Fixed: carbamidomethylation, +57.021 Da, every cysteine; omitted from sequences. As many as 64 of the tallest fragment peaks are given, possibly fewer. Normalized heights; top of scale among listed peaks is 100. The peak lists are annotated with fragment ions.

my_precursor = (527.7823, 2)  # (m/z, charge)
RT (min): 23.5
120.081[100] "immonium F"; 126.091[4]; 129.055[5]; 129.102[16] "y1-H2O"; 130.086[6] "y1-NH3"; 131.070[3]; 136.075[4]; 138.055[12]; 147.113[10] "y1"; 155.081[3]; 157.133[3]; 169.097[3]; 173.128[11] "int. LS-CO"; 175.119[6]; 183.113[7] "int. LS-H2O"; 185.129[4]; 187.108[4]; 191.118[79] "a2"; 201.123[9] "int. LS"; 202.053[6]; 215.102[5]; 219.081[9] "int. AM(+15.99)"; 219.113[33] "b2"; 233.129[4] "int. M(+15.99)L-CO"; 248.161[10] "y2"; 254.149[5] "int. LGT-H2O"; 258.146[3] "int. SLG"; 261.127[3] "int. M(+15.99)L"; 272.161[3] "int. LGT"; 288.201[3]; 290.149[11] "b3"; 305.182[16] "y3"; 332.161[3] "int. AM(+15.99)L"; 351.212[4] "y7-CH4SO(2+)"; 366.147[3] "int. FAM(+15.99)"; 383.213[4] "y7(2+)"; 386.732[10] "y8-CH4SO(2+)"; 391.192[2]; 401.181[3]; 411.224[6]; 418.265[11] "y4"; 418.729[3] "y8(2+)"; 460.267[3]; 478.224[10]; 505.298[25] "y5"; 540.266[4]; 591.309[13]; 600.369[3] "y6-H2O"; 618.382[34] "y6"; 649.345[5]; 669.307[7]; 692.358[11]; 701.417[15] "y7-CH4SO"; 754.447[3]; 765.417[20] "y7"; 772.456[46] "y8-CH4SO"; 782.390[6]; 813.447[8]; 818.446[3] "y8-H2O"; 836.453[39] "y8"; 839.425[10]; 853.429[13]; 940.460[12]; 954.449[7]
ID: AFAM(+15.99)LSLGTK
Confidence: near certain
PTMs: oxidation on M4 | Monoisotopic mass: 1053.5529 Da | Explained intensity: 75% | Bond coverage: 8 of 9 | Measured neutral mass: 1053.550 Da | Order taken from the database: A1-F2

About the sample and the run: The sample was prepared from Homo sapiens. Fragment ions were generated by HCD.